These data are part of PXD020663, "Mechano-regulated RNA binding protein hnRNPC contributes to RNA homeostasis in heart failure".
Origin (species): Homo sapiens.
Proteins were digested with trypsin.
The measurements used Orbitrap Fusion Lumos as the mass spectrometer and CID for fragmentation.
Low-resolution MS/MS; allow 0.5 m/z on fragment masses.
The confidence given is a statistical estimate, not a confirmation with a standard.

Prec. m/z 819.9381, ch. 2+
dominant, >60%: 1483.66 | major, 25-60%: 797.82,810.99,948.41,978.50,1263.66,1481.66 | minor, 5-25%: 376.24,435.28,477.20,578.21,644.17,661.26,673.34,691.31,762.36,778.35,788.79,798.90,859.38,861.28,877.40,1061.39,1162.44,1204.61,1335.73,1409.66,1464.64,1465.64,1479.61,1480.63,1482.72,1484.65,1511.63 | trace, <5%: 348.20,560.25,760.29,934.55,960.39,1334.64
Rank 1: [+304.2071]-ATTLSVTPEMER
How sure: 99%
Mods: a TMTpro tag on the N-terminus
Formula: C63[13C]7H120N16[15N]2O24S
Theoretical neutral mass: 1637.8619 Da
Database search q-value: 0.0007
From protein: Nebulette (NEBL, O76041)
Taxon: Homo sapiens
Precursor neutral mass: 1637.862 Da
Residues whose order the peaks leave open: P8-E9
Assignments: 435.28 y3 | 661.26 y5 | 762.36 y6 | 861.28 y7 | 948.41 y8 | 1061.39 y9 | 1162.44 y10 | 1263.66 y11 | 376.24 b1 | 477.20 b2 | 578.21 b3 | 691.31 b4 | 778.35 b5 | 877.40 b6 | 978.50 b7 | 1204.61 b9 | 1335.73 b10 | 1464.64 b11 | 644.17 y5-NH3 | 560.25 b3-H2O | 673.34 b4-H2O | 760.29 b5-H2O | 859.38 b6-H2O | 960.39 b7-H2O | 348.20 a1 | 810.99 precursor-H2O^2 | 1465.64 b11 isotope